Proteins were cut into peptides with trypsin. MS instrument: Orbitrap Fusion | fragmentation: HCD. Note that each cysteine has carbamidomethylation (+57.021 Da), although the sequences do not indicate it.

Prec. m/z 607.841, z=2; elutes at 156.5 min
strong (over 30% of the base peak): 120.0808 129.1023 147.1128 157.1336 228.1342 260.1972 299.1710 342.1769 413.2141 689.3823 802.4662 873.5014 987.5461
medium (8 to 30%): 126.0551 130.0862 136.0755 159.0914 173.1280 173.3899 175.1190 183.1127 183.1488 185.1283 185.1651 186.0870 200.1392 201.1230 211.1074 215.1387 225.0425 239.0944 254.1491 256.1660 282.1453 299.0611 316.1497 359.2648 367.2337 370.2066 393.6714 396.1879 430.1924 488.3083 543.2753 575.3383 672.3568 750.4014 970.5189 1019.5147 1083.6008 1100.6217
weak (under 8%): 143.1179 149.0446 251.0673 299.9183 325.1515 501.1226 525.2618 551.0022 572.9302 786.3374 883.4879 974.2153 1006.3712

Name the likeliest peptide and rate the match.
[+43.0058]-ALNALNSEVLK
Estimated confidence: 85%

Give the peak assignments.
y1-H2O = 129.1023, y1-NH3 = 130.0862, y1 = 147.1128, internal-AL-CO = 157.1336, internal-AL = 185.1283, internal-NA = 186.0870, a2 = 200.1392, b2 = 228.1342, y2 = 260.1972, internal-LNA = 299.1710, internal-SEV = 316.1497, b3-NH3 = 325.1515, b3 = 342.1769, y3 = 359.2648, b4-NH3 = 396.1879, b4 = 413.2141, internal-NSEV = 430.1924, y4 = 488.3083, y5 = 575.3383, y6-NH3 = 672.3568, y6 = 689.3823, y7 = 802.4662, y8 = 873.5014, y9-NH3 = 970.5189, y9 = 987.5461, y10-NH3 = 1083.6008, y10 = 1100.6217

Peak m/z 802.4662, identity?
At m/z 802.4662 the ion is y7, which denotes the last 7 residues (LNSEVLK), charge 1+.

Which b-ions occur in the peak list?
b2, b3 and b4.

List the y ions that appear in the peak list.
y1, y2, y3, y4, y5, y6, y7, y8, y9 and y10.

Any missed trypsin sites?
Count: 0.